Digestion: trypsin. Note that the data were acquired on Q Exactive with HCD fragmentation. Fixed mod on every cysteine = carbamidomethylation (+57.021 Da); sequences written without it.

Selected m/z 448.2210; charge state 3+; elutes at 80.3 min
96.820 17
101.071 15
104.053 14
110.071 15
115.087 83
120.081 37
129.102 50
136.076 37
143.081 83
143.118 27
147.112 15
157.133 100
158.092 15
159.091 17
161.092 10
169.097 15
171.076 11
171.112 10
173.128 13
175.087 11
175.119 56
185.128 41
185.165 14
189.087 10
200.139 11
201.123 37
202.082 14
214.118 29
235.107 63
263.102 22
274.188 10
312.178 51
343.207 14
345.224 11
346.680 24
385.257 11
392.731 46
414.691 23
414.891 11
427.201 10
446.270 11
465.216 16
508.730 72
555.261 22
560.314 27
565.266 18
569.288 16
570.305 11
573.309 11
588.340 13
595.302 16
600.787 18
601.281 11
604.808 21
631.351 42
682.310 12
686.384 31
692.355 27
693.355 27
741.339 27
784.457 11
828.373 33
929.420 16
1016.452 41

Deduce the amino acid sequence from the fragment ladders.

Neutral mass 1341.641 Da (precursor m/z 448.2210, 3+).

With water plus a proton (19.018) as the starting point, the y ladder from the C-terminus reads:
y1 175.119: +156.101 = R
y2 312.178: +137.059 = H
y3 427.201: +115.023 = D
y4 555.261: +128.060 = Q
y5 741.339: +186.078 = W
y6 828.373: +87.034 = S
y7 929.420: +101.047 = T
y8 1016.452: +87.032 = S
Beyond the last y ion, up to the whole peptide (MH+): 326.20 = an unread stretch

For the b series, read from the N-terminus and start from a proton (1.007):
b2 143.081: +142.074 = a gap consistent with A + A
b3 214.118: +71.037 = A

The complement of y 1016.452 lies 113.09 from b 214.118: L/I

Reading, N- to C-terminus: [142.074]ALSTSWQDHR (unresolved stretches are given as masses). Any L could be I.

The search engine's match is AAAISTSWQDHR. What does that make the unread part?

142.074 Da is AA, whose residues add up to 142.074.
Whole peptide: calculated 1341.643 Da, measured 1341.641.

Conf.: 0.99
Fragment annotation: 101.071 imm(Q), 110.071 imm(H), 115.087 a(2), 143.081 b(2), 158.092 y(1)-NH3, 159.091 imm(W), 175.119 y(1), 214.118 b(3), 312.178 y(2), 414.691 y(6) 2+, 427.201 y(3), 465.216 y(7) 2+, 508.730 y(8) 2+, 555.261 y(4), 565.266 y(9) 2+, 600.787 y(10) 2+, 741.339 y(5), 828.373 y(6), 929.420 y(7), 1016.452 y(8)